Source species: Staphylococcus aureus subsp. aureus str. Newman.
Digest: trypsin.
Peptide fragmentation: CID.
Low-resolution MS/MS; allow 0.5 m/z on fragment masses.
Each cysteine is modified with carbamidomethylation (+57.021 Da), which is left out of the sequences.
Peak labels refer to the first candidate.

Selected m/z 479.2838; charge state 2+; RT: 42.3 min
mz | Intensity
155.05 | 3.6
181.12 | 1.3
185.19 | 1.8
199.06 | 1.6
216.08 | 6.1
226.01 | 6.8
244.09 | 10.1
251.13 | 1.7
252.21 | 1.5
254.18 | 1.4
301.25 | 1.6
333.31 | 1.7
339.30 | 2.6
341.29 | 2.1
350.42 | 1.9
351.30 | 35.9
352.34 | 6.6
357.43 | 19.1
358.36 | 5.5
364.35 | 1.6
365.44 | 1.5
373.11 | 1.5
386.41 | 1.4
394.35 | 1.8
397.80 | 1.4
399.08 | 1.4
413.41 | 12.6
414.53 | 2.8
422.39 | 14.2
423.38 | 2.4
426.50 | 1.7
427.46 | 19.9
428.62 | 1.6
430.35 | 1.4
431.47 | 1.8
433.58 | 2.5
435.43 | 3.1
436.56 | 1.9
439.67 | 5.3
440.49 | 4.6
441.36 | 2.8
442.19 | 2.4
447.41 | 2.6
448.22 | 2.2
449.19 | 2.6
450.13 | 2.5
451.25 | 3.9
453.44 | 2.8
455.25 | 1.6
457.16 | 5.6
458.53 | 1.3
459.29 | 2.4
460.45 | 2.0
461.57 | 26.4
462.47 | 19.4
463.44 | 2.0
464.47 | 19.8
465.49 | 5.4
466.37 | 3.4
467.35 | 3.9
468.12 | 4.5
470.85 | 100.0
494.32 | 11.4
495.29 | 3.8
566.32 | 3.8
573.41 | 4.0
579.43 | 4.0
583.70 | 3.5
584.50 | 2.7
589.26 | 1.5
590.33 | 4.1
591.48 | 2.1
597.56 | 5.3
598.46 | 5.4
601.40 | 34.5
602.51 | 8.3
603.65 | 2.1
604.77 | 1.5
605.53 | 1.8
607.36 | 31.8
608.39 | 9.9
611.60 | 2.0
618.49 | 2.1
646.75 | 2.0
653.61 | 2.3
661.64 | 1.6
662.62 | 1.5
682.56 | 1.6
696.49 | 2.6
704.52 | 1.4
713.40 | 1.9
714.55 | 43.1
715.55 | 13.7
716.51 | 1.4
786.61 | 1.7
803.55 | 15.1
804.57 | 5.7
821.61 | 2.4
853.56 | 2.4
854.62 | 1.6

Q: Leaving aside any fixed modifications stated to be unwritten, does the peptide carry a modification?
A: Yes, the following: a heavy SILAC label on K8.

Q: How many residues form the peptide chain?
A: It contains 8 residues.

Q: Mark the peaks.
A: 351.30 = y3 +PVK[Label:13C(6)15N(2)] | 464.47 = y4 +I | 601.40 = y5 +H | 714.55 = y6 +L | 422.39 = y7++ +E | 244.09 = b2 +NE | 357.43 = b3 +L | 494.32 = b4 +H | 607.36 = b5 +I | 803.55 = b7 +PV | 447.41 = y4-NH3 | 696.49 = y6-H2O | 413.41 = y7-H2O++ | 339.30 = b3-H2O | 590.33 = b5-NH3 | 216.08 = a2 | 579.43 = a5 | 352.34 = y3 isotope | 358.36 = b3 isotope | 465.49 = y4 isotope | 495.29 = b4 isotope | 591.48 = b5-NH3 isotope | 602.51 = y5 isotope | 608.39 = b5 isotope | 715.55 = y6 isotope | 804.57 = b7 isotope

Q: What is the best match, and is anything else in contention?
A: NELHIPVK[Label:13C(6)15N(2)] (confident)

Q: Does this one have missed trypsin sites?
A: Zero missed sites.